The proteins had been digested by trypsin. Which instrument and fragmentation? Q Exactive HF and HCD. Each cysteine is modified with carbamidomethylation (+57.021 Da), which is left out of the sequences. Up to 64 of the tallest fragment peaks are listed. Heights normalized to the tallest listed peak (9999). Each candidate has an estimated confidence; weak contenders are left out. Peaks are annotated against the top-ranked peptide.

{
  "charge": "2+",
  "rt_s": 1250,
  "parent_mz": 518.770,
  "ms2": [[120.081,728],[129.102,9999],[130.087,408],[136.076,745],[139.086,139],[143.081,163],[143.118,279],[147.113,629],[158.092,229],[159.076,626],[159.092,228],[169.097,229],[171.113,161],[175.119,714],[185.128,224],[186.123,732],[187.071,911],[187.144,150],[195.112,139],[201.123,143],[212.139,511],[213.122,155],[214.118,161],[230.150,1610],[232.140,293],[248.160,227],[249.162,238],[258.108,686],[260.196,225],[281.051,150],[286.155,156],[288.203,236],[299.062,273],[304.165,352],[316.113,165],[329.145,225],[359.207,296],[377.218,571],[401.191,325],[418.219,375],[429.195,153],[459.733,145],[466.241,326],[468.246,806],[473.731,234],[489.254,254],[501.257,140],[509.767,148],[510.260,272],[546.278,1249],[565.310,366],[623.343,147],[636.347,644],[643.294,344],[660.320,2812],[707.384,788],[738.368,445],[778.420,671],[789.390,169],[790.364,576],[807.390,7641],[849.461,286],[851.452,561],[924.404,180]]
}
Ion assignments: 175.119 = y1 +R, 232.140 = y2 +G, 418.219 = y3 +W, 489.254 = y4 +A, 546.278 = y5 +G, 660.320 = y6 +N, 807.390 = y7 +F, 468.246 = y8++ +K, 230.150 = b2 +TK, 377.218 = b3 +F, 158.092 = y1-NH3, 401.191 = y3-NH3, 643.294 = y6-NH3, 790.364 = y7-NH3, 459.733 = y8-NH3++, 212.139 = b2-H2O, 213.122 = b2-NH3, 359.207 = b3-H2O, 509.767 = precursor-H2O++, 510.260 = precursor-NH3++, 120.081 = imm(F), 159.092 = imm(W)
Best hit: TKFNGAWGR (very strong)
Molecular formula: C47H69N15O12; Theoretical neutral mass: 1035.5250 Da; Order not shown by the fragments: none